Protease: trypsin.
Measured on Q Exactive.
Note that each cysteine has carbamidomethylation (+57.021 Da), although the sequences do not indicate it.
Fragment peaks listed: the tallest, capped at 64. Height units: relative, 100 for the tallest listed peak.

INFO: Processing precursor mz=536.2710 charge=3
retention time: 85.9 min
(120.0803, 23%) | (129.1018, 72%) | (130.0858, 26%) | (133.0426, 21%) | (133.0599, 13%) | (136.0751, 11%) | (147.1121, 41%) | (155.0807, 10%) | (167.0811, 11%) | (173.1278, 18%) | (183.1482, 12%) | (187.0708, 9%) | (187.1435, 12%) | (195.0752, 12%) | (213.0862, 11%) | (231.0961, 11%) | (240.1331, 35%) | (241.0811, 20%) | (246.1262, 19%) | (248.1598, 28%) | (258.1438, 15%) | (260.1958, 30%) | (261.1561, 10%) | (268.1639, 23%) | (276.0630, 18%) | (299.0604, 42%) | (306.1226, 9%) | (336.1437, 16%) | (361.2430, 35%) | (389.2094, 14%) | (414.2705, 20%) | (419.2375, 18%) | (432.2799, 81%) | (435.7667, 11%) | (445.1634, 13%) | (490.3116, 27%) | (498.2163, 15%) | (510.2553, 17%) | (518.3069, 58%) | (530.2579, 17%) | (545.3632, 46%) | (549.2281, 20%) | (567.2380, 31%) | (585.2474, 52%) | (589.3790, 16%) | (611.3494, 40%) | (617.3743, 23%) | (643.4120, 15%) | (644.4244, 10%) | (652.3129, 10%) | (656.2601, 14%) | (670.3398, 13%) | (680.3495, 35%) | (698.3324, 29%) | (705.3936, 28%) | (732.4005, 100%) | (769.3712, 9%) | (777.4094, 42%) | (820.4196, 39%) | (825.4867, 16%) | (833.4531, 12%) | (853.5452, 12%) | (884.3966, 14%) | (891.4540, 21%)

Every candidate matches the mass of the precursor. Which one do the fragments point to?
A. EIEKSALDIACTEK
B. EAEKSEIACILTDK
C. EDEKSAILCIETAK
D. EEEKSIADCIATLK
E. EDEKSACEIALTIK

Choice D (EEEKSIADCIATLK). A count of matched b and y ions gives 1 for A, 2 for B, 1 for C, 8 for D and 5 for E.

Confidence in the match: 99%
Labelled peaks:
147.1121 y1
260.1958 y2
361.2430 y3
432.2799 y4
545.3632 y5
705.3936 y6
820.4196 y7
891.4540 y8
129.1018 y1-H2O
130.0858 y1-NH3
414.2705 y4-H2O
241.0811 b2-H2O
498.2163 b4-H2O
585.2474 b5-H2O
698.3324 b6-H2O
769.3712 b7-H2O
884.3966 b8-H2O
231.0961 a2
133.0426 immonium C(cam)